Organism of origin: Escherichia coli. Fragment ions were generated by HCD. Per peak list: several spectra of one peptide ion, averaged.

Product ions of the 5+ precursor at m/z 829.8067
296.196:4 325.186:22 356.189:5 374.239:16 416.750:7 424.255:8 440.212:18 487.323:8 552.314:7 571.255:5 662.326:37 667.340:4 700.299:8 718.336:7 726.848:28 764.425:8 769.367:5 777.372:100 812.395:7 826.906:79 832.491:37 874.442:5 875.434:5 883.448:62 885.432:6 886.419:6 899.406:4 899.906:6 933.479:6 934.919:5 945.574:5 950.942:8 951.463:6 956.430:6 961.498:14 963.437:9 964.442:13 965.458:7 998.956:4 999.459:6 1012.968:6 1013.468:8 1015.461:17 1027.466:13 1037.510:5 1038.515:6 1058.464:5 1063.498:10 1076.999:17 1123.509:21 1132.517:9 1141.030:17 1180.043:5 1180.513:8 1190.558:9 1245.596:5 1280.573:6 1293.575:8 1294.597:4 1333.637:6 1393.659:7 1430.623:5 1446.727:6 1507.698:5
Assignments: 296.196 = internal VPV | 325.186 = b(4) | 374.239 = y(3) | 424.255 = b(5) | 440.212 = internal PVQD | 487.323 = y(4) | 552.314 = b(6) | 571.255 = internal PVQDM | 662.326 = y(12)(2+) | 667.340 = b(7) | 700.299 = internal PVQDME | 718.336 = y(13)-17(2+) | 726.848 = y(13)(2+) | 764.425 = y(7) | 777.372 = y(14)(2+) | 826.906 = y(15)(2+) | 874.442 = y(16)-18(2+) | 883.448 = y(16)(2+) | 956.430 = b(17)(2+) | 961.498 = y(18)(2+) | 1012.968 = b(18)(2+) | 1013.468 = b(18)(2+) iso1 | 1058.464 = b(10) | 1076.999 = b(20)(2+) | 1132.517 = b(22)-17(2+) | 1141.030 = b(22)(2+) | 1190.558 = b(23)(2+) | 1333.637 = b(38)(3+)
Best match: AGVPVQDMEMWQFHPTGIAGAGVLVTEGC[Carbamidomethyl]RGEGGYLLNK (99%)
Modifications: carbamidomethylation on C29 | Formula: C182H282N50O55S3 | Monoisotopic mass: 4143.9969 Da | Intensity explained: 64% | Source protein: Succinate dehydrogenase flavoprotein subunit (sdhA, P0AC41) | Position in protein: 229-267 | Residues the ladder does not order: A1-P4, M8-M10, W11-G17, A19-G20, G28-E32, G33-Y35, L37-N38